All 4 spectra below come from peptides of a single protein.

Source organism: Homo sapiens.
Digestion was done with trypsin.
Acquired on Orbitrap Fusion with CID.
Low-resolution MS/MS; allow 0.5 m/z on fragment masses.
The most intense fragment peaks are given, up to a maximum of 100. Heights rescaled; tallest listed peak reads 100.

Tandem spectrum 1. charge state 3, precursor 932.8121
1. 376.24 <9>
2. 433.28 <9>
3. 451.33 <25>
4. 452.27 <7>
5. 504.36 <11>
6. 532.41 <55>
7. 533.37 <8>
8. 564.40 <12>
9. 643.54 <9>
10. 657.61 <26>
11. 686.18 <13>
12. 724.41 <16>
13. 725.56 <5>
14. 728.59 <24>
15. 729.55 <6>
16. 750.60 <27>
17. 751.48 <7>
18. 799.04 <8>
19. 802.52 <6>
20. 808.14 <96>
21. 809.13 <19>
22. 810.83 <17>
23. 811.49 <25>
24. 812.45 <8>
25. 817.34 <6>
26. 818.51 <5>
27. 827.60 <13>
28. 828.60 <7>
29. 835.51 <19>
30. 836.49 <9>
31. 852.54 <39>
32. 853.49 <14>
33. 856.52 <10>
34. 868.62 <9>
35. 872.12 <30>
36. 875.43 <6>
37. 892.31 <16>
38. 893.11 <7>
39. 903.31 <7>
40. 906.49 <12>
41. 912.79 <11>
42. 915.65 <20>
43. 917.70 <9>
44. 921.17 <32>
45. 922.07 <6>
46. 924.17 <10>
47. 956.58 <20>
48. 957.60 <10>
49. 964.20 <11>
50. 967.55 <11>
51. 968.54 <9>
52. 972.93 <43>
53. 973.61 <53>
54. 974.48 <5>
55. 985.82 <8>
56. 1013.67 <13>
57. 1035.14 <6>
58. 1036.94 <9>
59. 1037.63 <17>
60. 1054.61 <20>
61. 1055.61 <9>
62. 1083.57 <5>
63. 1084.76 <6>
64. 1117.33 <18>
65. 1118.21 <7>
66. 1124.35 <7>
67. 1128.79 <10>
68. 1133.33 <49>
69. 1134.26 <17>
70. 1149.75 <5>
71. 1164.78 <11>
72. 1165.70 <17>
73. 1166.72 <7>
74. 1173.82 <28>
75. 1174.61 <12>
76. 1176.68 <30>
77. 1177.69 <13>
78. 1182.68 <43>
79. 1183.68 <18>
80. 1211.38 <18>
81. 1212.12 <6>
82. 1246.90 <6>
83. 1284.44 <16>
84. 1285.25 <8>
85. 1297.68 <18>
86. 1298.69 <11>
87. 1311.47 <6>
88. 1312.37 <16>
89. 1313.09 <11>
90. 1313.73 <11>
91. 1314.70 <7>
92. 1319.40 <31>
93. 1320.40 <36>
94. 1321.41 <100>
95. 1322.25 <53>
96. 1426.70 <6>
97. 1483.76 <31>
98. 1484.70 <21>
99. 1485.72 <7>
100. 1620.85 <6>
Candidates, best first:
  (tmtpro)-AGVPVVEGYHGEDQSDQC(cam)LK(tmtpro) (prob. 0.99)
Peak assignments: b1 (376.24); b2 (433.28); y1 (451.33); y1 13C (452.27); a3 (504.36); b3 (532.41); b3 13C (533.37); y2 (564.40); b10^2+ or y14^3+ (657.61); b11^2+ (686.18); y3 (724.41); y3 13C (725.56); b5 (728.59); b5 13C (729.55); b12^2+ (750.60); b13-18^2+ (799.04); b13^2+ (808.14); y11^2+ (810.83); b6 (827.60); b6 13C (828.60); y4-17 (835.51); y4-17 13C (836.49); y4 (852.54); y4 13C (853.49); b14^2+ (872.12); b15-18^2+ (906.49); b15^2+ (915.65); y13^2+ (921.17); b7 (956.58); b7 13C (957.60); b16-18^2+ (964.20); y5 (967.55); y5 13C (968.54); b16^2+ (972.93); b8 (1013.67); y15^2+ (1035.14); b17^2+ (1036.94); y6 (1054.61); y6 13C (1055.61); y16^2+ (1084.76); b18^2+ (1117.33); y17^2+ (1133.33); b19^2+ or y18-18^2+ (1173.82); b9 (1176.68); b9 13C (1177.69); y7 (1182.68); y7 13C (1183.68); y19^2+ (1211.38); y8 (1297.68); y8 13C (1298.69); b10 (1313.73); b10 13C (1314.70); y9 (1426.70); y10 (1483.76); y10 13C (1484.70); y11 (1620.85)

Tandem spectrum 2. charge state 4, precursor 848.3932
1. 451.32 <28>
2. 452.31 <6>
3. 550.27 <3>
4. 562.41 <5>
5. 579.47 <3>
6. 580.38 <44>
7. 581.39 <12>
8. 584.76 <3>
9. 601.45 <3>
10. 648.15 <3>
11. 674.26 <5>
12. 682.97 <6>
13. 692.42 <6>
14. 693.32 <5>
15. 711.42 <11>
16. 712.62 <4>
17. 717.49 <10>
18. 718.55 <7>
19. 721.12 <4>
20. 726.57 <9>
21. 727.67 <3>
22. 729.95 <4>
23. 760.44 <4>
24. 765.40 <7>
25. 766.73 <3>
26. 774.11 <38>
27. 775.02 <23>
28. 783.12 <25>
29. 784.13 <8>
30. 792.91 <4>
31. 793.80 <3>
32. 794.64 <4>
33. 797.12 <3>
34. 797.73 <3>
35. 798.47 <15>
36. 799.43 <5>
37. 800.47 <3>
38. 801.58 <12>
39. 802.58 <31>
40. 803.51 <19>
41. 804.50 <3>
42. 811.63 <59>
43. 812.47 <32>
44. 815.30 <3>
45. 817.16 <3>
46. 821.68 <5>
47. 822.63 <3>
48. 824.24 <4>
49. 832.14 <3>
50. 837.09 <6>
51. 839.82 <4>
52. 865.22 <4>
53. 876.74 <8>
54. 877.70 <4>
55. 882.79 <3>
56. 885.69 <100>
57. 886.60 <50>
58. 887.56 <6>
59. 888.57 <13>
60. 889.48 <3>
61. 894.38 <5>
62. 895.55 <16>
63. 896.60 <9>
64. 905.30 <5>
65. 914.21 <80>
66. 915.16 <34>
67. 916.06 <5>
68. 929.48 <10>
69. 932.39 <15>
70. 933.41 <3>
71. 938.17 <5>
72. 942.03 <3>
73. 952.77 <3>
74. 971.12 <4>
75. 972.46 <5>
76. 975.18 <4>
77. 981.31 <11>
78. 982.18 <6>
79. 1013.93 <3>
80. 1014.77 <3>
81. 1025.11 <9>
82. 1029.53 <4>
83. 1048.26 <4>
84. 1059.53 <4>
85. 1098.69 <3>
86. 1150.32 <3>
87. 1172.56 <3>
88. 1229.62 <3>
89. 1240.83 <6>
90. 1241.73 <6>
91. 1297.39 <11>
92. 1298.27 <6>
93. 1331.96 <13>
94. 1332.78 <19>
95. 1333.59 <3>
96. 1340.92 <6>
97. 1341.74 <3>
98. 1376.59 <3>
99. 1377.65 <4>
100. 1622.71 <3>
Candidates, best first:
  NSMHVDMADEAYSIGPAPSQQSYLSMEK(tmtpro) (prob. 0.99)
Peak assignments: y1 (451.32); y1 13C (452.31); y2-18 (562.41); y2 (580.38); y2 13C (581.39); y3 (711.42); y3 13C (712.62); b13^2+ (726.57); b14-18^2+ (774.11); b14^2+ (783.12); y4 (798.47); y4 13C (799.43); y11^2+ (801.58); b15-18^2+ (802.58); b15^2+ (811.63); b7 (815.30); y13^2+ (885.69); b17^2+ (895.55); y14^2+ (914.21); b24^2+ (1297.39)

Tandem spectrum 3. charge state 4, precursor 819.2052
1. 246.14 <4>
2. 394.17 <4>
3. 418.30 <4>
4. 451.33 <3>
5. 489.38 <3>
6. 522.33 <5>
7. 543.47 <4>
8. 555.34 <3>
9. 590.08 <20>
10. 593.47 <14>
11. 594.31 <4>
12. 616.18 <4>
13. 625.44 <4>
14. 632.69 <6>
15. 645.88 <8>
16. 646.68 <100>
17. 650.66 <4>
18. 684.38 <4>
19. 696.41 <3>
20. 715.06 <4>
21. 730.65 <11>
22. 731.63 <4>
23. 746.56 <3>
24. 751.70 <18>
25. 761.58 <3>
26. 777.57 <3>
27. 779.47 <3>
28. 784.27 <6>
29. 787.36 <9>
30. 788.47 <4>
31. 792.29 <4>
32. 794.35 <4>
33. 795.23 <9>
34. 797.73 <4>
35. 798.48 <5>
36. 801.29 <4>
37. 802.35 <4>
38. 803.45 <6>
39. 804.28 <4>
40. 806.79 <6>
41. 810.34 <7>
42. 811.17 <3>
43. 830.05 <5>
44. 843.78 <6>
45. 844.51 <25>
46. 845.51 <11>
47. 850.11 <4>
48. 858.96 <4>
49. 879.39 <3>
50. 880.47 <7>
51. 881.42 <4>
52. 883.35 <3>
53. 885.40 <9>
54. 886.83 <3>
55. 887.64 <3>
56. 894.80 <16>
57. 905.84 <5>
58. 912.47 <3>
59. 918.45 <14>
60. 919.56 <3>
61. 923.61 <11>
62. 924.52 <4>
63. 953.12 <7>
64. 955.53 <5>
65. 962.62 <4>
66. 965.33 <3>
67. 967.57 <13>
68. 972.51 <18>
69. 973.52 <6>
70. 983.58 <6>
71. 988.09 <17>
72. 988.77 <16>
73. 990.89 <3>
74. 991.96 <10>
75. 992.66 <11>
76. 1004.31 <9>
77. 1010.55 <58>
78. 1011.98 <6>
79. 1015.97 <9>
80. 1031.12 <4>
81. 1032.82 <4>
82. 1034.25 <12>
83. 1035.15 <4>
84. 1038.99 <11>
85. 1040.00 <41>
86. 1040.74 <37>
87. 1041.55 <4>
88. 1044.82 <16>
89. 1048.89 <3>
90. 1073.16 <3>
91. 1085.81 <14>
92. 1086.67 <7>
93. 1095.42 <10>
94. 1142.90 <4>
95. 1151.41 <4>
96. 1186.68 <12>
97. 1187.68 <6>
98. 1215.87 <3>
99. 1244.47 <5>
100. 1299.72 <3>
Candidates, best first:
  (tmtpro)-IAAGEK(tmtpro)IPLSQEEITLQGH(cam)AFEAR (prob. 0.90)
Peak assignments: b1 (418.30); b2 (489.38); y4 (522.33); b6^2+ (590.08); y5 (593.47); y5 13C (594.31); b7^2+ (646.68); y12^2+ (715.06); b5 (746.56); b9^2+ (751.70); y13^2+ (779.47); y6 (787.36); y6 13C (788.47); b10^2+ (795.23); y7 (844.51); y7 13C (845.51); b19^3+ (894.80); b20^3+ (918.45); b12^2+ (923.61); y8-17 (955.53); b21^3+ (967.57); y8 (972.51); y8 13C (973.52); b13^2+ (988.09); y17^2+ (991.96); b22^3+ (1010.55); b23^3+ (1034.25); b14^2+ (1044.82); b15^2+ (1095.42); y10 (1186.68); y10 13C (1187.68); b17^2+ (1215.87); y11 (1299.72)

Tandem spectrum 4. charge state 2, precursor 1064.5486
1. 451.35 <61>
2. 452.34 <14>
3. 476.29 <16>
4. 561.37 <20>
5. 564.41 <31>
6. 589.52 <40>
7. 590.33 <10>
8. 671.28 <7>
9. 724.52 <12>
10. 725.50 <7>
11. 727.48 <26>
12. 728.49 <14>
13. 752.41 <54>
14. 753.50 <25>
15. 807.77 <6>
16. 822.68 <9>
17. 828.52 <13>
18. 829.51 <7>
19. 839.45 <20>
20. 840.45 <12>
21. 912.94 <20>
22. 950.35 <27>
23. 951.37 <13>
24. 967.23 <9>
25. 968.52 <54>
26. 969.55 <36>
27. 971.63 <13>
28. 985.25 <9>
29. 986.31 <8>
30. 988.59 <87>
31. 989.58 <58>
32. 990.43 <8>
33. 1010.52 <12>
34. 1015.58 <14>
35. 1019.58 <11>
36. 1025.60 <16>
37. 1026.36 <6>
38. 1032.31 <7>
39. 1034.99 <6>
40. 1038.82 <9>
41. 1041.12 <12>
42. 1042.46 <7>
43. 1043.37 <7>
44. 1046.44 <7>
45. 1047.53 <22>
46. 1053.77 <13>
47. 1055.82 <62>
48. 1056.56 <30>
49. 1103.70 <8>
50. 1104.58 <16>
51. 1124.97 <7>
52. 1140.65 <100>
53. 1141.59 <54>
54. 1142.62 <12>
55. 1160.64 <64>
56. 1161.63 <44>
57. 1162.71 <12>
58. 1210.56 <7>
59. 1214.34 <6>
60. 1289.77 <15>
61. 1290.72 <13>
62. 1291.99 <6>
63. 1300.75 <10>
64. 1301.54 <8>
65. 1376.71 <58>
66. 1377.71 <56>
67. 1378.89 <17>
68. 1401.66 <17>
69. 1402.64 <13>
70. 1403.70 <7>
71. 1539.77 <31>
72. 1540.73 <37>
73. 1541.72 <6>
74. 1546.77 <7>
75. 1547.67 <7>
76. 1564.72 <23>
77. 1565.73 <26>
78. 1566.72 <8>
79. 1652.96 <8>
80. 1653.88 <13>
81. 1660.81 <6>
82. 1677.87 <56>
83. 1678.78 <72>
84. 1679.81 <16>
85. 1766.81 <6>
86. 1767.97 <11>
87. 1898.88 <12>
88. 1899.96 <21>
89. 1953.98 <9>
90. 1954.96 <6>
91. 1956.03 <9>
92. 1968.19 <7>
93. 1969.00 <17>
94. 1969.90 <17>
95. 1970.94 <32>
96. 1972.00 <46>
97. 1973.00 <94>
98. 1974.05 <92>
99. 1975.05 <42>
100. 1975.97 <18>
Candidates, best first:
  (tmtpro)-GNLYSEGDC(cam)TYLK(tmtpro) (prob. 0.99)
Peak assignments: y1 (451.35); y1 13C (452.34); b2 (476.29); a3 (561.37); y2 (564.41); b3 (589.52); b3 13C (590.33); a4 (724.52); y3 (727.48); y3 13C (728.49); b4 (752.41); b4 13C (753.50); y4 (828.52); y4 13C (829.51); b5 (839.45); b5 13C (840.45); b6 (968.52); b6 13C (969.55); y5-17 (971.63); y5 (988.59); y5 13C (989.58); b7 (1025.60); p-18^2+ (1055.82); y6 (1103.70); b8 (1140.65); b8 13C (1141.59); y7 (1160.64); y7 13C (1161.63); y8 (1289.77); y8 13C (1290.72); b9 (1300.75); y9 (1376.71); y9 13C (1377.71); b10 (1401.66); b10 13C (1402.64); y10 (1539.77); y10 13C (1540.73); b11-18 (1546.77); b11-17 (1547.67); b11 (1564.72); b11 13C (1565.73); y11 (1652.96); b12-17 (1660.81); b12 (1677.87); b12 13C (1678.78); y12 (1766.81)

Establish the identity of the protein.
Methylcrotonoyl-CoA carboxylase subunit alpha, mitochondrial (MCCC1, Q96RQ3).

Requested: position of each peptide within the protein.
NSMHVDMADEAYSIGPAPSQQSYLSMEK (85-112), AGVPVVEGYHGEDQSDQCLK (173-192), IAAGEKIPLSQEEITLQGHAFEAR (362-385), GNLYSEGDCTYLK (587-599).

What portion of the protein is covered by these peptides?
covered=85; length=725 residues; coverage=12%